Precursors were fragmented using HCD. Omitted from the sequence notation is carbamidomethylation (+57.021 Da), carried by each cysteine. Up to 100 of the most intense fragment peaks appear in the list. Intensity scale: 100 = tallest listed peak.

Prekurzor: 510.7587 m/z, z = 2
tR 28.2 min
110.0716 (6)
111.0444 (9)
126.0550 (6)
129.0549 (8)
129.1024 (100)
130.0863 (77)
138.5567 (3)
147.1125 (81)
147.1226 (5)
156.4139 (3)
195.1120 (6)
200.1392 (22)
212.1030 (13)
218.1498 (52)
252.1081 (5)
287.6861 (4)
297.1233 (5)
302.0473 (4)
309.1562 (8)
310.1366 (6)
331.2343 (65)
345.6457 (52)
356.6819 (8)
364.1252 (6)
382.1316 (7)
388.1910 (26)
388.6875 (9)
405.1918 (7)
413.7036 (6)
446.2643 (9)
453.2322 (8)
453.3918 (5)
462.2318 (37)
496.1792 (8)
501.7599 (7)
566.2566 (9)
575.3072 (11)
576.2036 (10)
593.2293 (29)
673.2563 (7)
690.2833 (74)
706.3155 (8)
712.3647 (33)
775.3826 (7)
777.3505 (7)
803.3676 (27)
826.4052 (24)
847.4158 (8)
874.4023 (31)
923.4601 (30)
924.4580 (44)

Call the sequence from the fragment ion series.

Charge 2+ and m/z 510.7587 put the neutral mass of the precursor at 1019.503 Da.

y ladder, starting at 19.018 for water plus a proton, read from the C-terminus:
y1 147.1125: +128.0947 = K
y2 218.1498: +71.0373 = A
y3 331.2343: +113.0845 = L/I
y4 446.2643: +115.0300 = D
y5 575.3072: +129.0429 = E
y6 712.3647: +137.0575 = H
y7 826.4052: +114.0405 = N
y8 923.4601: +97.0549 = P
Difference between MH+ and the last y ion: 97.05 = P

Starting from a proton (1.007), the b series reads from the N-terminus:
b2 195.1120: +194.1047 = perhaps P + P
b3 309.1562: +114.0442 = N
b(n) 690.2833: +381.1271 = an open gap
b(n) 803.3676: +113.0843 = L/I
b(n) 874.4023: +71.0347 = A
The last b ion falls 128.10 short of MH+ minus water, which corresponds to K

PPNHEDLAK matches; calculated mass 1019.504 Da. The mass differences alone cannot distinguish L from I.

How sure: 0.99
Matched peaks: 110.0716: immonium H, 129.1024: y1-H2O, 130.0863: y1-NH3, 147.1125: y1, 195.1120: b2, 200.1392: y2-H2O, 212.1030: internal PN, 218.1498: y2, 252.1081: internal NH, 309.1562: b3, 331.2343: y3, 345.6457: b6++, 356.6819: y6++, 405.1918: y7-NH3++, 413.7036: y7++, 446.2643: y4, 453.2322: y8-H2O++, 462.2318: y8++, 496.1792: internal NHED, 501.7599: precursor-H2O++, 575.3072: y5, 593.2293: internal PNHED, 673.2563: b6-NH3, 690.2833: b6, 706.3155: internal PNHEDL, 712.3647: y6, 803.3676: b7, 826.4052: y7, 874.4023: b8, 923.4601: y8